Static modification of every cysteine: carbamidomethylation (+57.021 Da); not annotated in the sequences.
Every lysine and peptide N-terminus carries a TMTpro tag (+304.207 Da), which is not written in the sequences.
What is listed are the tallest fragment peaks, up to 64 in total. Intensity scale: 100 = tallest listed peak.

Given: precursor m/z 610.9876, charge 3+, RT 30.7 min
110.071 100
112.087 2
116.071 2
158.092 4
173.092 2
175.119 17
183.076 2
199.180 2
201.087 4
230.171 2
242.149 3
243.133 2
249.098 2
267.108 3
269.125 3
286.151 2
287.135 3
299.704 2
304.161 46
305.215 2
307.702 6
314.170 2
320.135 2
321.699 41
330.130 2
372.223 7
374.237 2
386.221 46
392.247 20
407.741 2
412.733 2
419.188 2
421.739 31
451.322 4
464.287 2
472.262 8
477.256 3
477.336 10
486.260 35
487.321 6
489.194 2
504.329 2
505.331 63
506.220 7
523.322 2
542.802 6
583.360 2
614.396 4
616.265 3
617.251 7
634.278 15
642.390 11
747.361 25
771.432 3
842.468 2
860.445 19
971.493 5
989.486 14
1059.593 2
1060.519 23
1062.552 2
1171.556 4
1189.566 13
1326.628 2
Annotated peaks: y1 +R at 175.119, y2 +E at 304.161, y3 +D at 419.188, y4 +S at 506.220, y5 +Q at 634.278, y6 +L at 747.361, y7 +L at 860.445, y8 +E at 989.486, y9 +A at 1060.519, y10 +E at 1189.566, y11 +H at 1326.628, b1 +S at 392.247, b2 +L at 505.331, b3 +H at 642.390, b3(2+) at 321.699, b4 +E at 771.432, b4(2+) at 386.221, b5 +A at 842.468, b5(2+) at 421.739, b6(2+) +E at 486.260, b7(2+) +L at 542.802, y1-NH3 at 158.092, y2-H2O at 286.151, y2-NH3 at 287.135, y4-NH3 at 489.194, y5-H2O at 616.265, y5-NH3 at 617.251, y10-H2O at 1171.556, b2-H2O at 487.321, b5-H2O(2+) at 412.733, b6-H2O(2+) at 477.256, a2 at 477.336, a3 at 614.396, int(EA-CO) at 173.092, int(EA-H2O) at 183.076, int(EA) at 201.087, int(LQ) at 242.149, int(EL) at 243.133, int(HE-H2O) at 249.098, int(HE) at 267.108, int(AEL) at 314.170, int(EAE) at 330.130, immonium H at 110.071, immonium R-NH3 at 112.087, cleaved tag at 305.215
Proposed peptides: {"SLHEAELLQSDER": "firm"}
Modified residues: only the fixed ones
Chemical formula: C71[13C]7H128N20[15N]2O28
Monoisotopic mass: 1829.9444 Da
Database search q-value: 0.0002
Protein match: Centrosomal protein of 131 kDa (CEP131, Q9UPN4)

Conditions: Origin (species): Homo sapiens. Experimental condition: material: cells. Enzyme used for proteolysis: trypsin. Fragmentation = HCD.